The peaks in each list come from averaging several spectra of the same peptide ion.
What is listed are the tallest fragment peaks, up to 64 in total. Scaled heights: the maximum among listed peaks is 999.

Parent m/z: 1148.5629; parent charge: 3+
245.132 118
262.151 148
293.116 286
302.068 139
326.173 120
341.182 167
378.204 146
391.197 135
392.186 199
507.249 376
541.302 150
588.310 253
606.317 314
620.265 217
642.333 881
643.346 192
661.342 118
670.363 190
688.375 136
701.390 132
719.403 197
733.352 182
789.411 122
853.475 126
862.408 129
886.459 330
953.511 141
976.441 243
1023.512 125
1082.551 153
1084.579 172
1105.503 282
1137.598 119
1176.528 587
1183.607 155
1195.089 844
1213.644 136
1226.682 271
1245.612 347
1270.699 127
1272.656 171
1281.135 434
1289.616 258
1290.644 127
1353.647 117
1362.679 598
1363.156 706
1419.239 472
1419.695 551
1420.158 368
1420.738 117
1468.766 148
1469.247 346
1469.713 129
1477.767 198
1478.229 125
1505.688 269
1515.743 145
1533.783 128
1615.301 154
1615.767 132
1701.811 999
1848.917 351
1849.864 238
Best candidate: TLYEVLYATPEVSKF[Deamidated]PVSELAEDQLNDESR
Certainty: 99%
Other contenders: none in contention
PTMs: deamidation on F15
Monoisotopic mass: 3442.6668 Da
Protein match: Periplasmic nitrate reductase (napA, P33937)
Position in protein: 590-619
Residues whose order the peaks leave open: T1-L2, Y7-A8, T9-E11, V12-K14, P16-V17, S18-E19, D23-Q24, S29-R30
Matched peaks: y2-NH3 = 245.132 | y2 = 262.151 | internal YE = 293.116 | internal PEV = 326.173 | b3 = 378.204 | y3 = 391.197 | internal YEV = 392.186 | b4 = 507.249 | internal PEVSK = 541.302 | b5-H2O = 588.310 | b5 = 606.317 | y5 = 620.265 | b6-H2O = 701.390 | b6 = 719.403 | y6 = 733.352 | b14-NH3++ = 789.411 | b8 = 953.511 | y8 = 976.441 | y19++ = 1082.551 | y9 = 1105.503 | y10 = 1176.528 | y11 = 1289.616 | y24++ = 1363.156 | y25++ = 1419.695 | y26++ = 1469.247 | b26++ = 1469.713 | y13 = 1505.688 | y27++ = 1533.783 | y28++ = 1615.301 | y15 = 1701.811 | y16 = 1849.864

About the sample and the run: This sample is of Escherichia coli origin. Fragmentation: HCD.